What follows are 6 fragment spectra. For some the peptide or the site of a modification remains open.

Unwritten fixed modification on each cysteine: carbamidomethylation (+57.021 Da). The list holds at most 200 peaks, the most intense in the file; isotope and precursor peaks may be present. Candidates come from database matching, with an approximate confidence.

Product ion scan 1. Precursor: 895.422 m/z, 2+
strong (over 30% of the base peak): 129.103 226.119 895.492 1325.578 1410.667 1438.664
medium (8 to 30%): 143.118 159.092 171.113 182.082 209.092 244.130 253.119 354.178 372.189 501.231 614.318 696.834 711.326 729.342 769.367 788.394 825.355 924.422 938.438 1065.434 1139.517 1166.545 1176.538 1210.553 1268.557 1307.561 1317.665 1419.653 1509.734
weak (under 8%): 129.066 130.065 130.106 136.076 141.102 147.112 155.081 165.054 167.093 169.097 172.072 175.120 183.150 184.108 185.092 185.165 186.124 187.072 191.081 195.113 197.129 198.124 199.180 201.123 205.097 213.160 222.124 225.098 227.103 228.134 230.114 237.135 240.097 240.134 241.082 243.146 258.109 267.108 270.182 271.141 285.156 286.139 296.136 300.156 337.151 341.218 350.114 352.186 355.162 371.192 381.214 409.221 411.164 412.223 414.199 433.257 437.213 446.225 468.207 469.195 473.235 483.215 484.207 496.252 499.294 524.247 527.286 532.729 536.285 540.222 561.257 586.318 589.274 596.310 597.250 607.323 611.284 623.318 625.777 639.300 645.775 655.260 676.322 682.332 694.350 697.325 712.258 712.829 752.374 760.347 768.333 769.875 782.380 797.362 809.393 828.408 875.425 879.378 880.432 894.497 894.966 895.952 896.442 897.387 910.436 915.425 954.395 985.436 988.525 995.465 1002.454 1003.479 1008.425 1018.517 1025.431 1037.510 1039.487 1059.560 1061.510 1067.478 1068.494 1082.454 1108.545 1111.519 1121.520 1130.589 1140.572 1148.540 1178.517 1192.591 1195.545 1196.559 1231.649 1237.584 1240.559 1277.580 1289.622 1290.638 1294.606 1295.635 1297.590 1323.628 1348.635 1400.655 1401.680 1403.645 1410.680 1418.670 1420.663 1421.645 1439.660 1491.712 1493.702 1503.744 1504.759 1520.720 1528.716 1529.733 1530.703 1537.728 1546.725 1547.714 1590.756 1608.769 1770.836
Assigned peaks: y3 at 244.130; y7 at 676.322; y11 at 1061.510; y12 at 1176.538; y13 at 1307.561; b2 at 129.066; b3 at 228.134; b4 at 341.218; b16 at 1546.725; y3-H2O at 226.119; b9-H2O at 782.380; b14-NH3 at 1325.578; b16-H2O at 1528.716
Peptide candidates:
* GAVLAAMDAAQDDLFGPAG: unlikely, 30%
* other: likely, 70%
Neutral mass: 1788.829 Da

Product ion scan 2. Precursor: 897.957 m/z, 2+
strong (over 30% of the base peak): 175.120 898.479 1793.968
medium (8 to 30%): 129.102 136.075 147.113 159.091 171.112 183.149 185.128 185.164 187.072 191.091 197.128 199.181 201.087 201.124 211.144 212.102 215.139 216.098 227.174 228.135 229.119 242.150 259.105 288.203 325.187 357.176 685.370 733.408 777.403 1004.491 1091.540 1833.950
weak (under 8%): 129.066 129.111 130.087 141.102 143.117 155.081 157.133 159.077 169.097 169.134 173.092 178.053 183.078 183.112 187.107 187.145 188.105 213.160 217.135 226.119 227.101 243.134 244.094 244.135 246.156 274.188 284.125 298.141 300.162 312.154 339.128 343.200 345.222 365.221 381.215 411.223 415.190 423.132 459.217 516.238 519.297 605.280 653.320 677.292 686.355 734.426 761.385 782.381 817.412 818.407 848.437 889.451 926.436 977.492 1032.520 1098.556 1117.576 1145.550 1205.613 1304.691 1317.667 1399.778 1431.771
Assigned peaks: nothing assigned
Peptide candidates: unassigned
Neutral mass: 1793.899 Da

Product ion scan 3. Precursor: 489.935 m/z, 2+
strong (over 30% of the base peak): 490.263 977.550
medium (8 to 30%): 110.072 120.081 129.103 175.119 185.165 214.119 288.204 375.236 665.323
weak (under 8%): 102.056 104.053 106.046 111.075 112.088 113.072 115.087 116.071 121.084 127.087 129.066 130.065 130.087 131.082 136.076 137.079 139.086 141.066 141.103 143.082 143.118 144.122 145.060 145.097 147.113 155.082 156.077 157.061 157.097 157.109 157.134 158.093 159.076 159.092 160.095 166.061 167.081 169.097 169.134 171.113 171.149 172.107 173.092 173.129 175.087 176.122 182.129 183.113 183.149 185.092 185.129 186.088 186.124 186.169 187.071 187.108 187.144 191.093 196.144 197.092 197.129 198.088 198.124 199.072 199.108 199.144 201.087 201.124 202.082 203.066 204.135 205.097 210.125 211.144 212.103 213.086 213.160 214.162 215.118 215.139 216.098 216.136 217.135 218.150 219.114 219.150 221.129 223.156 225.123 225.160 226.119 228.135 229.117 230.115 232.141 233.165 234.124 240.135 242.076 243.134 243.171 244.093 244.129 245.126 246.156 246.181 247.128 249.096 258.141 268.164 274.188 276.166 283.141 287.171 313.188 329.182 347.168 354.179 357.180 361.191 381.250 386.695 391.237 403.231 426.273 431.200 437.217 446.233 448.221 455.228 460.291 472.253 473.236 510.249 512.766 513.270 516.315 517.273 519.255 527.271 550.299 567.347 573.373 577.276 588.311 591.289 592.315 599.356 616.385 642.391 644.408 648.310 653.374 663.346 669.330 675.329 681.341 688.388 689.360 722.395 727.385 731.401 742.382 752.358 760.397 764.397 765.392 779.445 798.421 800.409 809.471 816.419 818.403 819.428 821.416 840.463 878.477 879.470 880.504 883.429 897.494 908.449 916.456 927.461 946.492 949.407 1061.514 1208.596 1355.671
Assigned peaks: nothing assigned
Peptide candidates: no peptide assigned
Neutral mass: 977.855 Da

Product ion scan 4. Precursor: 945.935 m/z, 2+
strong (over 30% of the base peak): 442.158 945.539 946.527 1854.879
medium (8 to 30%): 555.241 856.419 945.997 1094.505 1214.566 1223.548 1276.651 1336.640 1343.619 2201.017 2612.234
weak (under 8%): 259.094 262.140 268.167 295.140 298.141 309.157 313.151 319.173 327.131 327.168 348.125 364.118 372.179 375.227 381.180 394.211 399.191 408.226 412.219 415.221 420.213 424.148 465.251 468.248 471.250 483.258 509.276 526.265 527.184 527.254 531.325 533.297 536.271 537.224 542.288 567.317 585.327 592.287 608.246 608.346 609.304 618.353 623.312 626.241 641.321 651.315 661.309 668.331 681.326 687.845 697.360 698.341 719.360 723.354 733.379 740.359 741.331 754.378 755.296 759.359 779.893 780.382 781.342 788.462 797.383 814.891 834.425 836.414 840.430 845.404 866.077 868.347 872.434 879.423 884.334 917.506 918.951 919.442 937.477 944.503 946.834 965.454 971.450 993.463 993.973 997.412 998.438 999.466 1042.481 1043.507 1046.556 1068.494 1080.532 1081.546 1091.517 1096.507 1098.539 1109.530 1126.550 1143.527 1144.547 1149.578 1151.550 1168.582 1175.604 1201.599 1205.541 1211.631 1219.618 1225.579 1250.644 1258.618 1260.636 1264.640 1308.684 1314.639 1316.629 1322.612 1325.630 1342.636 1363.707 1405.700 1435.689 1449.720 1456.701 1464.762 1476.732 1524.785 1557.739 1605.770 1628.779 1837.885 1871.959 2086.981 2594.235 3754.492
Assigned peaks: nothing assigned
Peptide candidates: no reliable match
Neutral mass: 1889.855 Da

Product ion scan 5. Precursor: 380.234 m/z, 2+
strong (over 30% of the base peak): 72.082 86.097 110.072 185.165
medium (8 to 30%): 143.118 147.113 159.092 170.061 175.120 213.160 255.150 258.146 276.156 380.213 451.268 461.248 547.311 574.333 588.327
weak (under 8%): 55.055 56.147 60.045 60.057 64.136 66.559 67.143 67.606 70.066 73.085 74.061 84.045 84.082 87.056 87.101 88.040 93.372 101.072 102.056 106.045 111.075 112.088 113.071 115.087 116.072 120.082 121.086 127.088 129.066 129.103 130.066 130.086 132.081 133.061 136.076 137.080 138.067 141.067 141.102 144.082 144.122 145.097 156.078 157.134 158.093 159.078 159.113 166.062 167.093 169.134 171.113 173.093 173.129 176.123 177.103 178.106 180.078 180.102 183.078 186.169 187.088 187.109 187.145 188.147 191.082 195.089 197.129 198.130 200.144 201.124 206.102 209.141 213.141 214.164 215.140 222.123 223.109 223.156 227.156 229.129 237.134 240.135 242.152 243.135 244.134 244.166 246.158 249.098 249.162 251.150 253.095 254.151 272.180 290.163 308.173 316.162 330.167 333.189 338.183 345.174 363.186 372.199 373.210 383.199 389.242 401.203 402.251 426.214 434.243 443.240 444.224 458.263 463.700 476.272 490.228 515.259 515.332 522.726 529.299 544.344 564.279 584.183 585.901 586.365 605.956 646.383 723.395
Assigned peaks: y1 at 147.113; y2 at 276.156; y3 at 389.242; y4 at 476.272; y5 at 547.311; y6 at 646.383; b2 at 213.160; y1-H2O at 129.103; y1-NH3 at 130.086; y2-H2O at 258.146; y4-H2O at 458.263; y5-H2O at 529.299; a2 at 185.165; int(AS-H2O) at 141.067; int(VA-CO) at 143.118; int(AS) at 159.078; int(VA) at 171.113; int(SI-CO) at 173.129; int(SI) at 201.124; int(IE-CO) at 215.140; int(IE) at 243.135; int(SIE) at 330.167; int(ASIE) at 401.203; imm S at 60.045; imm V at 72.082; imm E-H2O at 84.045; imm K-NH3 at 84.082; imm L/I at 86.097; imm E at 102.056; imm V isotope at 73.085; imm L/I isotope at 87.101; int(VA-CO) isotope at 144.122; a2 isotope at 186.169; b2 isotope at 214.164
Peptide candidates:
* LVASIEK: probable, 95%
Neutral mass: 758.453 Da

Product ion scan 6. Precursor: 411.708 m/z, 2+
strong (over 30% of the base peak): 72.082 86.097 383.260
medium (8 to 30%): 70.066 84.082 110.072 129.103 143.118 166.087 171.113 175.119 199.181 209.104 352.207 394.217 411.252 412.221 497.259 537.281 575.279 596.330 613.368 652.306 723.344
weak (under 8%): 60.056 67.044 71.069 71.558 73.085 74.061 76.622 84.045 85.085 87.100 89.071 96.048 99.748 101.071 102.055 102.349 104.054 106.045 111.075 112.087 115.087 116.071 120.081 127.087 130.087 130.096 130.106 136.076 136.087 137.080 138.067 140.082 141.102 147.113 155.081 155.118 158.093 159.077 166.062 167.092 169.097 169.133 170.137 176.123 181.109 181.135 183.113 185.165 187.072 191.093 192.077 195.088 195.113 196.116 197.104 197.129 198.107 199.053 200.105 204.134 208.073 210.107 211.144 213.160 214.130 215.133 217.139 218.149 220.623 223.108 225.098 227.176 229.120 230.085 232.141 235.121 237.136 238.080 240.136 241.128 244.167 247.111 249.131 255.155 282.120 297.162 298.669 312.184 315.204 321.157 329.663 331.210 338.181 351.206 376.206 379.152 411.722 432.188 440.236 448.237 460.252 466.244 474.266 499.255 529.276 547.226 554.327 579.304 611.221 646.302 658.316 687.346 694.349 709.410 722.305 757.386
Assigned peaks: y1 at 175.119; y2 at 338.181; y3 at 466.244; y4 at 537.281; y5 at 652.306; y6 at 723.344; b2 at 171.113; y1-NH3 at 158.093; y2-NH3 at 321.157; a2 at 143.118; imm V at 72.082; imm Q-NH3 at 84.045; imm Q at 101.071; imm R-NH3 at 112.087; imm Y at 136.076; imm V isotope at 73.085; imm Y isotope at 137.080; y1 isotope at 176.123
Peptide candidates:
* VADAQYR: probable, 95%
Neutral mass: 821.401 Da

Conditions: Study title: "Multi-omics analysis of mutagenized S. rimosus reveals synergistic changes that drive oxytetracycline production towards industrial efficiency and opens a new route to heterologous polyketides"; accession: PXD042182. Organism: Streptomyces rimosus subsp. rimosus. Digestion protease: trypsin. Mass spectrometer used: Q Exactive HF. Where isotope peaks gave a fragment's charge, it was converted to its singly charged m/z.